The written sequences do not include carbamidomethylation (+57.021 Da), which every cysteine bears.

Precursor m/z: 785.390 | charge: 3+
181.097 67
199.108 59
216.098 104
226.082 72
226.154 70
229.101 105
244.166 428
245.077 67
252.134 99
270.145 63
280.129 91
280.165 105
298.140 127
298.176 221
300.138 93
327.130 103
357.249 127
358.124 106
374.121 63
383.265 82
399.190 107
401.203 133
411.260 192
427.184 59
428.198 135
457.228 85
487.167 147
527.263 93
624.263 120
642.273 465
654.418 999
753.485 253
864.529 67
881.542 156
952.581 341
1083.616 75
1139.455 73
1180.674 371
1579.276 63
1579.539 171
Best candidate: (-17.03)-QSVENTSTQTDPMAQVPTVLPK
Probability: 99%
Modifications: cyclisation to pyroglutamate on the N-terminus; Share of listed intensity explained: 79%; Cleavages seen: 11 of 21; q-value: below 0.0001; Observed mass: 2353.148 Da
Ions assigned:
- 181.097: internal PT-H2O
- 199.108: internal PT
- 216.098: internal NT
- 226.154: y2-H2O
- 229.101: internal PM
- 244.166: y2
- 270.145: a3
- 280.129: b3-H2O
- 280.165: internal VPT-H2O
- 298.140: b3
- 298.176: internal VPT
- 300.138: internal PMA
- 357.249: y3
- 399.190: a4
- 411.260: internal PTVL
- 427.184: b4
- 428.198: internal PMAQ
- 527.263: internal PMAQV
- 624.263: b6-H2O
- 642.273: b6
- 654.418: y6
- 753.485: y7
- 881.542: y8
- 952.581: y9
- 1083.616: y10
- 1180.674: y11

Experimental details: Source species: Schistosoma mansoni. Recorded for this sample: material: esophageal fragment; time: adult, 45 days after mouse infection. Protein cleavage by trypsin.